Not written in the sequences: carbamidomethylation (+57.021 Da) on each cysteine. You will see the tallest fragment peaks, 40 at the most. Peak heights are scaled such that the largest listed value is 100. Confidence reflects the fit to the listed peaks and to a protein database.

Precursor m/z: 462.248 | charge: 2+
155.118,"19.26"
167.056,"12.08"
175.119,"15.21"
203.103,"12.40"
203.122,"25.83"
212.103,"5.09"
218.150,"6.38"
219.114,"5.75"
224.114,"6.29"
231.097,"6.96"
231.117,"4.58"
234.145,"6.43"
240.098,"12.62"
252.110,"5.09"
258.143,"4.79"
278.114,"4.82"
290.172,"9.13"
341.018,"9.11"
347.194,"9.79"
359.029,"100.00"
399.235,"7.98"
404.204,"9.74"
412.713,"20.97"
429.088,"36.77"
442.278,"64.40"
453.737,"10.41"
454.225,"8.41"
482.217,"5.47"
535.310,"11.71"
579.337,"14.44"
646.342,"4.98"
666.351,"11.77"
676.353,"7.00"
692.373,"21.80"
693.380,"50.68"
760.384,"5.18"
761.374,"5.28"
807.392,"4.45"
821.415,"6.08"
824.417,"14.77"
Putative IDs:
1. VMNHPGLR (0.99)
Mods: none; Monoisotopic mass: 922.4807 Da; Explained intensity: 47%; Backbone bonds with an ion: 5 of 7; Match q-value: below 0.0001; Protein match: DUF2267 domain-containing protein (aq_888, O67038); Residues: 92-99; Taxon: Aquifex aeolicus; Measured neutral mass: 922.481 Da
Peak labels: 175.119 is y1, 442.278 is y4, 579.337 is y5, 290.172 is y5(2+), 693.380 is y6, 347.194 is y6(2+), 824.417 is y7, 412.713 is y7(2+), 231.117 is b2, 482.217 is b4, 676.353 is y6-NH3, 807.392 is y7-NH3, 404.204 is y7-NH3(2+), 203.122 is a2, 454.225 is a4, 453.737 is precursor-NH3(2+), 224.114 is internal-NH-CO, 252.110 is internal-NH

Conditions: Taxon: Aquifex aeolicus. Recorded for this sample: strain: VF5; material: cells; medium: SME mineral medium with thiosulfate under H2/CO2; time: late exponential phase; extract: total protein extract (5% SDS), S-Trap digestion. Protein cleavage by trypsin. Spectra were acquired by HCD fragmentation; the instrument was Q Exactive.